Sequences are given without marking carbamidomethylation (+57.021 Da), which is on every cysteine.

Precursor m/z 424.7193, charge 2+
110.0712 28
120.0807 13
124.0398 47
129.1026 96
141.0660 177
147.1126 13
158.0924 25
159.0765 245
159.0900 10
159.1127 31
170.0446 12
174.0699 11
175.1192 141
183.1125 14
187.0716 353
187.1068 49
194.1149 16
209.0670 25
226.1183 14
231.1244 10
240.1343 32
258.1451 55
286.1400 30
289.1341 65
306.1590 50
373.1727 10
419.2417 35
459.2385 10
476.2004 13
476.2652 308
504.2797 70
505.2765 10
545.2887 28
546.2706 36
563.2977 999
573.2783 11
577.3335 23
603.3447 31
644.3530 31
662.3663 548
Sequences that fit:
1) GEVSGLMR (99%)
Chemical formula: C34H61N11O12S
Calculated mass: 847.4222 Da
Intensity explained: 82%
Bond coverage: 6 of 7
From protein: Transcription intermediary factor 1-beta (TRIM28, Q13263)
Location: 476-483
Species: Homo sapiens
Peaks accounted for:
175.1192	y1
306.1590	y2
419.2417	y3
476.2652	y4
563.2977	y5
662.3663	y6
187.0716	b2
286.1400	b3
373.1727	b4
158.0924	y1-NH3
289.1341	y2-NH3
459.2385	y4-NH3
545.2887	y5-H2O
546.2706	y5-NH3
644.3530	y6-H2O
159.0765	a2
258.1451	a3
159.1127	internal-VS-CO
187.1068	internal-VS

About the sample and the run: Taxonomy: Homo sapiens. The fragmentation method was HCD.